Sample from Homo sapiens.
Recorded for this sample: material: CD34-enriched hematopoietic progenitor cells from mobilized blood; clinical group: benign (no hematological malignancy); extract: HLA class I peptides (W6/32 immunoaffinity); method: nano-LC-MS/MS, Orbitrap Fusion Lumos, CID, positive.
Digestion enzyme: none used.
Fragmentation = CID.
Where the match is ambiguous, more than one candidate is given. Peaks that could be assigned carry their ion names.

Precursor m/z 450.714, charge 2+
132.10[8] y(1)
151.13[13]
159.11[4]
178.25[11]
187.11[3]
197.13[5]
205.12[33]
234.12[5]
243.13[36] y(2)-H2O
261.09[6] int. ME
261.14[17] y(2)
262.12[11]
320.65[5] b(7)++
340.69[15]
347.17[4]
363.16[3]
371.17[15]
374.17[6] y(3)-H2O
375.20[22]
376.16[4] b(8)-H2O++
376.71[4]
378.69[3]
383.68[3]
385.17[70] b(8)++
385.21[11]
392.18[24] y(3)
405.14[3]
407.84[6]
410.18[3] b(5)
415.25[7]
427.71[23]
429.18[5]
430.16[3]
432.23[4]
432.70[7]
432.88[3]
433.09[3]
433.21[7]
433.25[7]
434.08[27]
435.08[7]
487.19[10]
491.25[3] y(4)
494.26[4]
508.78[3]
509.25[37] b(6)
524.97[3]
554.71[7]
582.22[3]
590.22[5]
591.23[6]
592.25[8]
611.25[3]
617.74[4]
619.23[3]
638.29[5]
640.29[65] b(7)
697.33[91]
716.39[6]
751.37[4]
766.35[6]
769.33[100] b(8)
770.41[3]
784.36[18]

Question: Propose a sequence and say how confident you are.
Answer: GHSGAVMEL
ID confidence: 90%
Next best: VYM[+15.9949]VMEL [5%]

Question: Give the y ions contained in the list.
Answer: y1, y2, y3 and y4.

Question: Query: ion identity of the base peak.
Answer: The annotation at m/z 769.33 is b(8), which stands for the first 8 residues (GHSGAVME), charge 1+.

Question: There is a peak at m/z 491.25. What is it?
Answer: m/z 491.25 represents y(4), namely the last 4 residues (VMEL), charge 1+.